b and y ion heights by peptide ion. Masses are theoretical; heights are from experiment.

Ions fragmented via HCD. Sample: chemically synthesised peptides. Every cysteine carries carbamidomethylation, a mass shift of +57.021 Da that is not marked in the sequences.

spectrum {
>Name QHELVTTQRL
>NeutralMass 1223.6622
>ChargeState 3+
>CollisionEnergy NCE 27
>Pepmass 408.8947
MZ           INTENSITY    ion
132.1019     11           y1
208.6344     1            y3++
254.6293     2            b4++
259.1583     6            y4++
266.1248     9            b2
288.2030     5            y2
309.6821     6            y5++
395.1674     25           b3
416.2616     43           y3
508.2514     54           b4
517.3093     81           y4
607.3198     23           b5
618.3569     100          y5
708.3675     2            b6
717.4254     5            y6
}

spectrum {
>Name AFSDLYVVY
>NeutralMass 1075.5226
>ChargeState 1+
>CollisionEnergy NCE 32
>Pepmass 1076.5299
MZ           INTENSITY    ion
182.0812     7            y1
219.1128     37           b2
281.1496     23           y2
306.1448     16           b3
421.1718     100          b4
534.2559     83           b5
697.3192     95           b6
796.3876     42           b7
}

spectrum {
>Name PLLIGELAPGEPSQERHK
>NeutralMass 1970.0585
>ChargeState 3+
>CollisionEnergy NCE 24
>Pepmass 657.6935
MZ           INTENSITY    ion
211.1441     46           b2
324.2282     49           b3
437.3122     20           b4
441.2330     17           y7++
582.7914     37           y10++
618.3100     20           y11++
623.3763     6            b6
674.8521     14           y12++
736.4603     6            b7
739.3734     11           y13++
767.8840     100          y14++
807.4974     9            b8
824.4261     63           y15++
880.9681     69           y16++
881.4588     77           y7
937.5101     11           y17++
1164.5756    9            y10
}

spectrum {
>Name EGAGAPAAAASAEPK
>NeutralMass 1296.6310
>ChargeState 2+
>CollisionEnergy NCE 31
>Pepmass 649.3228
MZ           INTENSITY    ion
147.1128     4            y1
187.0713     5            b2
244.1656     25           y2
258.1085     25           b3
315.1299     9            b4
373.2082     3            y3
386.1670     16           b5
444.2453     4            y4
456.7429     32           y10++
483.2198     2            b6
531.2773     10           y5
554.2569     2            b7
602.3144     14           y6
625.2940     2            b8
673.3515     21           y7
744.3887     20           y8
815.4258     12           y9
912.4785     100          y10
983.5156     2            y11
1040.5371    13           y12
}